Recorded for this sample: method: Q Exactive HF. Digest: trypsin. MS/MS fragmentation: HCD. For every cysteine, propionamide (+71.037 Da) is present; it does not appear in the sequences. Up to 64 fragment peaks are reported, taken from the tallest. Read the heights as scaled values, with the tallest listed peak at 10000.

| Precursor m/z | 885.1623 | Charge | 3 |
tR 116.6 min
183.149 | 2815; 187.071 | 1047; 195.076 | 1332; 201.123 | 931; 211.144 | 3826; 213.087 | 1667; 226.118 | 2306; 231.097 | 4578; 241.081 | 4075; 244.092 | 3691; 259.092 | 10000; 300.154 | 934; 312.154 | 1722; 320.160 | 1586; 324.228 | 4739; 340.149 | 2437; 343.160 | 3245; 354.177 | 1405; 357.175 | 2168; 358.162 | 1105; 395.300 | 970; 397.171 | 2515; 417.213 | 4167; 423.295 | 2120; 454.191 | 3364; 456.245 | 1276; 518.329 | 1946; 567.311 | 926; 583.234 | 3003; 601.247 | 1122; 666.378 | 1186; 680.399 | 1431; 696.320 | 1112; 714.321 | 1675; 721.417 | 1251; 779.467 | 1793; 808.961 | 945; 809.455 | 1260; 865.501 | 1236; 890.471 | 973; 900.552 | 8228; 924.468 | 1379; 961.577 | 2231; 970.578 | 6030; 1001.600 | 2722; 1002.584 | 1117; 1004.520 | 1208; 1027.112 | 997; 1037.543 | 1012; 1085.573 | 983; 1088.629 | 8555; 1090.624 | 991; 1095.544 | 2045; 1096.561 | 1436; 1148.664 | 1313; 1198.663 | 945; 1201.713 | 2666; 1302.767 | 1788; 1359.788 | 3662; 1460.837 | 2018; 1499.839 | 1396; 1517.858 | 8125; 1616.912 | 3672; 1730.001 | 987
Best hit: no reliable match
Neutral mass: 2652.465 Da